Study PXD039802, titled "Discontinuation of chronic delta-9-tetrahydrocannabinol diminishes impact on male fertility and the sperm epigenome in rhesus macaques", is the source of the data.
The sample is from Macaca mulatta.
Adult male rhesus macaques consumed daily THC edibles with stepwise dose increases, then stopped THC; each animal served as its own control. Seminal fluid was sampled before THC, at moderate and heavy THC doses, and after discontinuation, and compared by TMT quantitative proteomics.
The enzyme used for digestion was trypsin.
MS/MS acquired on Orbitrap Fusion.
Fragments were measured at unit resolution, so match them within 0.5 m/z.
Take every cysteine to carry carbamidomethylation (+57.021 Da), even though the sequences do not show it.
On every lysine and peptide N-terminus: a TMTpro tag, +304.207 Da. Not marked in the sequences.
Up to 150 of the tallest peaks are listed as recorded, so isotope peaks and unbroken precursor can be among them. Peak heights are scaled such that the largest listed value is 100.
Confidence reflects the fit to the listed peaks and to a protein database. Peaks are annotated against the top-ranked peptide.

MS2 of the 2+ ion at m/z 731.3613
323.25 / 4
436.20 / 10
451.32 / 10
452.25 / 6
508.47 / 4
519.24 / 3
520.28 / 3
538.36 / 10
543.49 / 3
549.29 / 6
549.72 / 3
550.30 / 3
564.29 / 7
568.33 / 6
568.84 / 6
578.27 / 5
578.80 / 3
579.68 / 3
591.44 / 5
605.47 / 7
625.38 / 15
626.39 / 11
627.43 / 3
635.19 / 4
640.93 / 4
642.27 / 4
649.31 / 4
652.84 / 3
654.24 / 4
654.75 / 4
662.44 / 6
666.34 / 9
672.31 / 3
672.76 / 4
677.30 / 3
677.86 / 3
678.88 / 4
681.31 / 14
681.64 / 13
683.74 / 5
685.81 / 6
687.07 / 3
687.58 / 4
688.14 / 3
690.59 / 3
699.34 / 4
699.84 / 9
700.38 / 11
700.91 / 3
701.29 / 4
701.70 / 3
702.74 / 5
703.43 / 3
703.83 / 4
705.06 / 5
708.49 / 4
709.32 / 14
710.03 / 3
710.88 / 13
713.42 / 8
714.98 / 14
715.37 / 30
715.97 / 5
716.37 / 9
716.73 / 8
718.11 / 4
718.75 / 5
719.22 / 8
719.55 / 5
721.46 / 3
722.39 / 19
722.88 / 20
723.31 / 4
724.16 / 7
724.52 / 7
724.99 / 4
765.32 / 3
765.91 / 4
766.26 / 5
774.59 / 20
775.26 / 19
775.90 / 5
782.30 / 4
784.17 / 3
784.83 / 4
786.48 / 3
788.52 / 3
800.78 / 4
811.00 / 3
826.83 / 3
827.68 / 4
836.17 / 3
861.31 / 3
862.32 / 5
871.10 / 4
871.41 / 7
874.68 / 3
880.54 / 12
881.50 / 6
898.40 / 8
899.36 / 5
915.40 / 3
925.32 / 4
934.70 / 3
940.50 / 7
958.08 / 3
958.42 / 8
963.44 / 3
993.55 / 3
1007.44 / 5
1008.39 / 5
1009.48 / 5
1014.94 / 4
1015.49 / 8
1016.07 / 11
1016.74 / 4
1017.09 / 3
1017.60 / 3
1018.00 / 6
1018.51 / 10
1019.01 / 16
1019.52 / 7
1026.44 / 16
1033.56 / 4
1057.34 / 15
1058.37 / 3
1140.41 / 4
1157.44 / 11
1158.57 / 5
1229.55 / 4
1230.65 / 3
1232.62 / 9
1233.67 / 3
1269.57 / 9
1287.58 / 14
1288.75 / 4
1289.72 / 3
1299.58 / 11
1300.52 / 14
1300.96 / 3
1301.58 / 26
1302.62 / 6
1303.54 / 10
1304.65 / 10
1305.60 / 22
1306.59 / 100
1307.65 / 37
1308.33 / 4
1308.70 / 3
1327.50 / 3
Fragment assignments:
* 722.39 = precursor-H2O++
* 1026.44 = y8
* 1057.34 = b6
* 1287.58 = b8
* 436.20 = b1
* 1269.57 = b8-H2O
* 898.40 = y7
* 958.42 = b5
* 564.29 = b2
* 871.41 = b4
* 940.50 = b5-H2O
* 1008.39 = y8-H2O
* 899.36 = y7 iso1
* 1288.75 = b8 iso1
* 1058.37 = b6 iso1
Leading candidate: MQCFSVTER [0.90]
Mass error: +0.3 ppm
Share of listed intensity explained: 12%
Measured neutral mass: 1460.708 Da
Order taken from the database: C3-F4, T7-E8